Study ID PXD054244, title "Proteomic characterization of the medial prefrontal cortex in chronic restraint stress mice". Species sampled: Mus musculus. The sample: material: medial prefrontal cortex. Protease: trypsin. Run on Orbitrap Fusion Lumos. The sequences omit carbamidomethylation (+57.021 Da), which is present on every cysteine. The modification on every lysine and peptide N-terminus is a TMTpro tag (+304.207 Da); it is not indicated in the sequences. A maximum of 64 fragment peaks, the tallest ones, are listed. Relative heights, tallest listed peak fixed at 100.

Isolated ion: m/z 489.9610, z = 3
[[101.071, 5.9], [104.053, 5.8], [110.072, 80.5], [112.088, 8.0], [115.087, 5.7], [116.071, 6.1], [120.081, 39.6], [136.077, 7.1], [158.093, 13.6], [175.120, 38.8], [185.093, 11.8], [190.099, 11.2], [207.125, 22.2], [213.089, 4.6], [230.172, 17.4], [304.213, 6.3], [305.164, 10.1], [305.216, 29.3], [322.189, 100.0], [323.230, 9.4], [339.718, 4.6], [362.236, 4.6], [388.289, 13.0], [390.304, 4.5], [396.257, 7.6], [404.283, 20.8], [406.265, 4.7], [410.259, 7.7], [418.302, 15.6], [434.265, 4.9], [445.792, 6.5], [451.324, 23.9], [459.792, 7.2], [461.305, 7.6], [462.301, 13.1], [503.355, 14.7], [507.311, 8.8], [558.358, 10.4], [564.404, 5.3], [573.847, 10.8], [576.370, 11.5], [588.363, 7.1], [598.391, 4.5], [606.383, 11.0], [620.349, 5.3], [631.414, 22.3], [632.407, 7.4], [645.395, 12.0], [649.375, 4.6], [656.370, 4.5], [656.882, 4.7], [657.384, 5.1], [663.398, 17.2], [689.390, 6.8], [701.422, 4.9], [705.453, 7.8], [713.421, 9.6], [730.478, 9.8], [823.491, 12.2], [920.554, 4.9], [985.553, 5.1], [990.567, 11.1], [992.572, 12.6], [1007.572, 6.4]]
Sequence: RSGTLVIDFR, probability 95%
Calculated monoisotopic mass: 1466.8530 Da
Explained intensity: 34%
Bond coverage: 5 of 9
Taxon: Mus musculus
Neutral mass: 1466.861 Da
Order not fixed by the main ion series: S2-L5, I7-D8
Identified fragments: Imm-R-NH3 112.088, Imm-F 120.081, y1-NH3 158.093, y1 175.120, y2-NH3 305.164, cleaved tag 305.216, y2 322.189, b5++ 410.259, b6++ 459.792, b8++ 573.847, y5 649.375, b4-NH3 689.390, y9 1007.572